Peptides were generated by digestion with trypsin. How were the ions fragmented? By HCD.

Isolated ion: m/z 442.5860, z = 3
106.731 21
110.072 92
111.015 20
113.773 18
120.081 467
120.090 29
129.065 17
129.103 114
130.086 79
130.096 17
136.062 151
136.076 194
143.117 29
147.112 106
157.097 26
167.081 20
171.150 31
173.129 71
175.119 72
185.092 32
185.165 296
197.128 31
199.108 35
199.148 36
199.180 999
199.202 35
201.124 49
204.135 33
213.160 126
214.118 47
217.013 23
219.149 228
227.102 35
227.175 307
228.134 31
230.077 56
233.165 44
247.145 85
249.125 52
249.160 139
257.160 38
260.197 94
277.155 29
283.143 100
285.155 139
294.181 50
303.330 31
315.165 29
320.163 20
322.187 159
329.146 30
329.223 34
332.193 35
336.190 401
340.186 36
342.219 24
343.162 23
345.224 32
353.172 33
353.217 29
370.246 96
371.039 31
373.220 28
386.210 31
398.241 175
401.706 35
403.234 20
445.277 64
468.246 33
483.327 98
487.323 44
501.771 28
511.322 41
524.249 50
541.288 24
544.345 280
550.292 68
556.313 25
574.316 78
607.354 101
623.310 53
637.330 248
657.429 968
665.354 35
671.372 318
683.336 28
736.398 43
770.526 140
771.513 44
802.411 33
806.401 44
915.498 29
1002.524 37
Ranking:
  LIPSLHEELFK, secure
Calculated mass: 1324.7391 Da | Share of listed intensity explained: 28% | Bonds covered: 8 of 10 | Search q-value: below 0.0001 | Stretches of unproven order: none
Fragment assignments:
a2 199.180
imm(F) 120.081
b2 227.175
y1-H2O 129.103
y1 147.112
imm(H) 110.072
y1-NH3 130.086
y9++ 550.292
y2 294.181
y8 1002.524
y5 665.354
y6++ 401.706
y6 802.411
y3++ 204.135
y2-NH3 277.155
y7 915.498
y8++ 501.771
y9-H2O++ 541.288